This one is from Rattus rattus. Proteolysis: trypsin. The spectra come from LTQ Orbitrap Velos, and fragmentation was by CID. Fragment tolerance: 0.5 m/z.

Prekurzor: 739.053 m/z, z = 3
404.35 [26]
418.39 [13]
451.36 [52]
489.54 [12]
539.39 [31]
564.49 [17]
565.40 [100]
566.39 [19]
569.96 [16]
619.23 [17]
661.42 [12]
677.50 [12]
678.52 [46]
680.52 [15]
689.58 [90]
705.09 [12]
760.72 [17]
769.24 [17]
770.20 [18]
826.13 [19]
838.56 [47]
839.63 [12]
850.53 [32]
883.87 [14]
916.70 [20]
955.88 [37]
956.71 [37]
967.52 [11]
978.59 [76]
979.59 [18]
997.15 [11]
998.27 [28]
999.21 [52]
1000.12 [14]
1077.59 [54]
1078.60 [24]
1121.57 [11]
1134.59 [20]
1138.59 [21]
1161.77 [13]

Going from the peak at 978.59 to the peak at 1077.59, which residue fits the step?
Observed 99.00, residue mass 99.07, matched to valine (V).

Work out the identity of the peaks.
mz,ion
451.36,y1
565.40,y2
678.52,y3
838.56,y4
967.52,y5
1138.59,y7
569.96,y7^2
619.23,y8^2
404.35,b1
850.53,b5
978.59,b6
1077.59,b7
539.39,b7^2
1134.59,b8
689.58,b10^2
826.13,b12^2
661.42,y3-NH3
1121.57,y7-NH3
680.52,b10-H2O^2 or b3
566.39,y2 13C
839.63,y4 13C
979.59,b6 13C
1078.60,b7 13C

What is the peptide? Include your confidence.
(itraq8)-VM(ox)EGLQVGNEC(cam)LNK(itraq8) (confidence 90%)